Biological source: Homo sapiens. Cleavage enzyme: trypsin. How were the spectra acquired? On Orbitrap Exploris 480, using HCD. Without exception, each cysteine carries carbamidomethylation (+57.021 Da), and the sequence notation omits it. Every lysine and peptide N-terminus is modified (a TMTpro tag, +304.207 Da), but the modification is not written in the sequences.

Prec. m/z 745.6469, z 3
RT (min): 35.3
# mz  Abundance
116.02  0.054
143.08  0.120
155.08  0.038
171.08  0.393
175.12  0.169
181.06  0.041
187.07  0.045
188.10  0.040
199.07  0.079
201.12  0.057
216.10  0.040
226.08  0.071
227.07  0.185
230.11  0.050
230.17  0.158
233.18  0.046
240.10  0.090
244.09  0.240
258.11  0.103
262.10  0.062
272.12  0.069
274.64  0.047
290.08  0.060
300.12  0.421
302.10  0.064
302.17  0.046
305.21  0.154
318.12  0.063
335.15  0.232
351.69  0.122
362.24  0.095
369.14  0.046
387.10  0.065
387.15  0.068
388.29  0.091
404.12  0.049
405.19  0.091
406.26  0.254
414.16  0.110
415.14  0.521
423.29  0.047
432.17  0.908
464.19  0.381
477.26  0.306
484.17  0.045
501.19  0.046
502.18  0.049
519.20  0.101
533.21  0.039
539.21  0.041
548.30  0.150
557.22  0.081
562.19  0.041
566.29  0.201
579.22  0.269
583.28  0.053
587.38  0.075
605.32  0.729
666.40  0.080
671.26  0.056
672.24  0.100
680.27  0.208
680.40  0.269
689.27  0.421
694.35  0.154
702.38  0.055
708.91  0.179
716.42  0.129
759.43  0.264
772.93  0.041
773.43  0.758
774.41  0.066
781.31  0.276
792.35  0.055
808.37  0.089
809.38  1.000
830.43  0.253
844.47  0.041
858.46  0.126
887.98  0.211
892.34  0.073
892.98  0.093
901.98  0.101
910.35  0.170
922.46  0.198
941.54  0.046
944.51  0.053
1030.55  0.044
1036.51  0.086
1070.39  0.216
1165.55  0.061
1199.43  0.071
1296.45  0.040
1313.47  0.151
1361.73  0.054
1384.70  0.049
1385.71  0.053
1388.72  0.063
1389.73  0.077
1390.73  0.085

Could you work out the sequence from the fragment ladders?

The precursor, m/z 745.6469 with charge state 3+, has neutral mass 2233.919 Da.

y-ion series, C-terminus onward, starting at 19.018 (water plus a proton):
y1 175.12: +156.10 = R
y2 335.15: +160.03 = C(+57.02)
y3 464.19: +129.04 = E
y4 579.22: +115.03 = a mass that would fit D
y5 680.27: +101.05 = T
y6 781.31: +101.04 = T
y7 910.35: +129.04 = E
y8 1070.39: +160.04 = C(+57.02)
y9 1199.43: +129.04 = E
y10 1313.47: +114.04 = N
Spacing between the final y ion and MH+: 921.46 = a gap, left open

b series (read from the N-terminus; start 1.007, a proton):
b1 406.26: +405.25 = T with the terminal +304.21
b2 566.29: +160.03 = C(+57.02)
b3 694.35: +128.06 = Q
b4 809.38: +115.03 = D
b5 922.46: +113.08 = L/I
b6 1036.51: +114.05 = N
b7 1165.55: +129.04 = E

Result: TCQDLNECETT[gap 115.03]ECR, incomplete where a mass is shown. I and L are not distinguished.

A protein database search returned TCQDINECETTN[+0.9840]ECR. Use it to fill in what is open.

115.03 = N[+0.9840] (calculated 115.027)
Its calculated mass is 2233.921 Da, and the precursor gives 2233.919.

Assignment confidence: very high, 99%
Fragment matches: y1 = 175.12; intact tag = 305.21; y2-NH3 = 318.12; y2 = 335.15; int. CQD = 404.12; b1 = 406.26; y3 = 464.19; y13^3 = 557.22; y4-NH3 = 562.19; b2 = 566.29; y4 = 579.22; y5 = 680.27; b3 = 694.35; y6 = 781.31; b4-NH3 = 792.35; b4 = 809.38; y7-H2O = 892.34; y7 = 910.35; b5 = 922.46; b6 = 1036.51; y8 = 1070.39; b7 = 1165.55; y9 = 1199.43; y10-NH3 = 1296.45; y10 = 1313.47